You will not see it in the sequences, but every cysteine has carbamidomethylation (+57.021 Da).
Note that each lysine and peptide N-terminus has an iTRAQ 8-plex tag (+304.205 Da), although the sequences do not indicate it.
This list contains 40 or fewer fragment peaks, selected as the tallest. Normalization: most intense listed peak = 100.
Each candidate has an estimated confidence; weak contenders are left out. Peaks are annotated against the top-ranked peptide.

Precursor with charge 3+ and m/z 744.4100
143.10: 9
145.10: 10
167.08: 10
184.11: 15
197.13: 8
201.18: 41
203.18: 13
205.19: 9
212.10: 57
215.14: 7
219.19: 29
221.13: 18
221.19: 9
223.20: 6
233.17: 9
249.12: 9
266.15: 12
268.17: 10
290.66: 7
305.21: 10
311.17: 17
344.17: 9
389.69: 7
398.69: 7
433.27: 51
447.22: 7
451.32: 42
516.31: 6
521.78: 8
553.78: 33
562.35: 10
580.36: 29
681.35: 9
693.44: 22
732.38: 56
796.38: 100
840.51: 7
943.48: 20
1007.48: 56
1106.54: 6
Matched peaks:
* 184.11 = internal-PN-CO
* 197.13 = internal-LT-H2O
* 212.10 = internal-PN
* 215.14 = internal-LT
* 221.13 = internal-TF-CO
* 249.12 = internal-TF
* 305.21 = whole tag
* 311.17 = internal-PNV
* 433.27 = b1
* 451.32 = y1
* 516.31 = b2-CH4SO
* 562.35 = y2-H2O
* 580.36 = y2
* 681.35 = b3
* 693.44 = y3
* 732.38 = b4-CH4SO
* 796.38 = b4
* 840.51 = y4
* 943.48 = b6-CH4SO
* 1007.48 = b6
* 1106.54 = b7
Call: QM(ox)TDPNVALTFLEK
Posterior probability: 99%
Precursor mass error: -2.1 ppm | Intensity explained: 69% | Bond coverage: 9 of 13 | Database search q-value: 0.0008 | Measured neutral mass: 2230.208 Da

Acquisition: The sample analysed here came from Rattus rattus. Sample details: material: INS-1E insulinoma cells; strain: INS-1E. The digestion used trypsin. MS2 spectra: HCD, acquired on LTQ Orbitrap Velos.